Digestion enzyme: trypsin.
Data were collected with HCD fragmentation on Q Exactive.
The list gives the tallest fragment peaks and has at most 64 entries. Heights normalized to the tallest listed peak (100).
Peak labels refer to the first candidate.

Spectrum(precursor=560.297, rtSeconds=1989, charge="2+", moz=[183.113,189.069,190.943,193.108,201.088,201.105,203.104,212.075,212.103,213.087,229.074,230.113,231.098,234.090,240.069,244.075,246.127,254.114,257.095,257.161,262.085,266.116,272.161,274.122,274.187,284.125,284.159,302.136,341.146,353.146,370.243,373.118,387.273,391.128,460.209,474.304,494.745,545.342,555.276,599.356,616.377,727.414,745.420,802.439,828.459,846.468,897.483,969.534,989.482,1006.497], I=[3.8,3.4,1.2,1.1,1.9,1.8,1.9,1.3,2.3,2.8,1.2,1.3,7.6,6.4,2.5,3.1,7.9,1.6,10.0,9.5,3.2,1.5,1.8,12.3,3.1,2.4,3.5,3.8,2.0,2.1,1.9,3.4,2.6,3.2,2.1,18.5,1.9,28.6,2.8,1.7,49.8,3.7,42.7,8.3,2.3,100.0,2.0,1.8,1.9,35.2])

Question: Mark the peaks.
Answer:
- y2, 274.19
- y3, 387.27
- y4, 474.30
- y5, 545.34
- y6, 616.38
- y7, 745.42
- y8, 846.47
- y9, 1006.50
- b2, 274.12
- y2-NH3, 257.16
- y3-NH3, 370.24
- y6-NH3, 599.36
- y7-H2O, 727.41
- y8-H2O, 828.46
- y9-H2O 2+, 494.75
- a2, 246.13
- int(EA), 201.09
- int(TE-CO), 203.10
- int(AAS-H2O), 212.10
- int(TE-H2O), 213.09
- int(AAS), 230.11
- int(TE), 231.10
- int(C[Carbamidomethyl]T-CO), 234.09
- int(C[Carbamidomethyl]T-H2O), 244.08
- int(C[Carbamidomethyl]T), 262.09
- int(ASI), 272.16
- int(TEA-H2O), 284.13
- int(TEA), 302.14
- int(C[Carbamidomethyl]TE-H2O), 373.12
- int(C[Carbamidomethyl]TE), 391.13

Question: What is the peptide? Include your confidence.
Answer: IC[Carbamidomethyl]TEAASIVR (99%)

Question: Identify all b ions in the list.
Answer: b2.

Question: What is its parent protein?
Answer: Histone H2B (LMXM_09_1340, E9AMY6), residues 57 to 66 (other genes whose proteins hold it: 2).

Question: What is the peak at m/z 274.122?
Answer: Peak at m/z 274.122, assigned b2: the first 2 residues (IC), charge 1+.

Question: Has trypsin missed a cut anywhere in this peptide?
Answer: Zero.